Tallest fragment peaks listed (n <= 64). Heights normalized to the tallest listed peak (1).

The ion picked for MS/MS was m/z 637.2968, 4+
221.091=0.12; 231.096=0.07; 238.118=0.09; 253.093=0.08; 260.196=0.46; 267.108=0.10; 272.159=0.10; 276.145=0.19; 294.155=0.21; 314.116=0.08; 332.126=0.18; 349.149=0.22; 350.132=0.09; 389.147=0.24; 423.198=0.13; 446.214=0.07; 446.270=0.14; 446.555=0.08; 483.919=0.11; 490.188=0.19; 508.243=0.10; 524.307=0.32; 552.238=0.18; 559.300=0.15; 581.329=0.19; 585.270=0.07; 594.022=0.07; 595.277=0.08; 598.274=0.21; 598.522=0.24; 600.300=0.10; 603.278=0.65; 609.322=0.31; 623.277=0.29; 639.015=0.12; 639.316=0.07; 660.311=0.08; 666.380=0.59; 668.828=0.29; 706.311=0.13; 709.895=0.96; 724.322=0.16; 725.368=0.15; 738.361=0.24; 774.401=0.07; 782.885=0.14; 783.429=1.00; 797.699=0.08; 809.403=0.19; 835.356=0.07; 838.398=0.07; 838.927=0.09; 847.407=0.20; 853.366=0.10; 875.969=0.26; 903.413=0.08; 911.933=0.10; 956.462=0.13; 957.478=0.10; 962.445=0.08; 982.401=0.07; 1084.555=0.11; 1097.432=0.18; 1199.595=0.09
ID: GVHEEATEEDIHDKFAEYGEIK
ID confidence: 0.99
Modifications: none | Calculated mass: 2545.1609 Da | Bonds covered: 17 of 21 | Neutral mass: 2545.158 Da
Peak assignments:
260.196	y2
276.145	b3-H2O
294.155	b3
350.132	int. EYG
423.198	b4
446.214	y11^3
483.919	y12^3
552.238	b5
595.277	a6
598.274	y20^4
598.522	y20^4 13C
600.300	y10^2
609.322	y5
623.277	b6
660.311	y11-NH3^2
668.828	y11^2
706.311	b7-H2O
724.322	b7
725.368	y12^2
738.361	y6
782.885	y13^2
809.403	y7
835.356	b8-H2O
838.398	y14-H2O^2
847.407	y14^2
853.366	b8
903.413	y15-NH3^2
911.933	y15^2
956.462	y8
962.445	y16^2
982.401	b9
1084.555	y9
1097.432	b10
1199.595	y10

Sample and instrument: Biological source: Homo sapiens. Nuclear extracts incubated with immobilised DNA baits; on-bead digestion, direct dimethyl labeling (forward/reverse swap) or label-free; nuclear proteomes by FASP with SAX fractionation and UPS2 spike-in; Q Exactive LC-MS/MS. Recorded for this sample: strain: K562; treatment: none (nuclear proteome); extract: nuclear extract, FASP digest; method: label-free, UPS2 spike-in. Method used for fragmentation: HCD.